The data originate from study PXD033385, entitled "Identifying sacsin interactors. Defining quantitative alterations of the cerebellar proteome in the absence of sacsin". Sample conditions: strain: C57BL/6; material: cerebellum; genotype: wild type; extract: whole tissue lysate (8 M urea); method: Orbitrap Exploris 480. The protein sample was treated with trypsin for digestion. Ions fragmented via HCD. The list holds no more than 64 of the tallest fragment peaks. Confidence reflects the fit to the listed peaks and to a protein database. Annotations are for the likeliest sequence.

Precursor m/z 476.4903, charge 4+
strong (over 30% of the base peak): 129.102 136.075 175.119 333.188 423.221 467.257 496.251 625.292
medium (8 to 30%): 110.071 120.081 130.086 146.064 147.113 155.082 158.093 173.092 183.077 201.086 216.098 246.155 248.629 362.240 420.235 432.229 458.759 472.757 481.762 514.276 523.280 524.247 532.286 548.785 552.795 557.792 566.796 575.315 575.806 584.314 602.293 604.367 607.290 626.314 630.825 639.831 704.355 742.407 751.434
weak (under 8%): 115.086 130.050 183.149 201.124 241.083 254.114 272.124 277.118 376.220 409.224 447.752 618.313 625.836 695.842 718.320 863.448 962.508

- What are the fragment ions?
  m/z 175.12: y1 +R
m/z 246.16: y2 +A
m/z 333.19: y3 +S
m/z 496.25: y4 +Y
m/z 248.63: y4(2+)
m/z 625.29: y5 +E
m/z 201.09: b2 +EA
m/z 272.12: b3 +A
m/z 863.45: b8
m/z 432.23: b8(2+)
m/z 962.51: b9 +V
m/z 481.76: b9(2+)
m/z 532.29: b10(2+) +T
m/z 575.81: b11(2+) +S
m/z 639.83: b12(2+) +Q
m/z 704.36: b13(2+) +E
m/z 158.09: y1-NH3
m/z 183.08: b2-H2O
m/z 254.11: b3-H2O
m/z 618.31: b6-H2O
m/z 423.22: b8-H2O(2+)
m/z 472.76: b9-H2O(2+)
m/z 523.28: b10-H2O(2+)
m/z 566.80: b11-H2O(2+)
m/z 630.83: b12-H2O(2+)
m/z 695.84: b13-NH3(2+)
m/z 173.09: a2
m/z 201.12: internal VT
m/z 216.10: internal SQ
m/z 110.07: Imm-H
m/z 136.08: Imm-Y

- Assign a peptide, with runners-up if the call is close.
  EAAAHRVQVTSQEYSAR 99%

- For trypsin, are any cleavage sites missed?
  Yes, 1: after R6.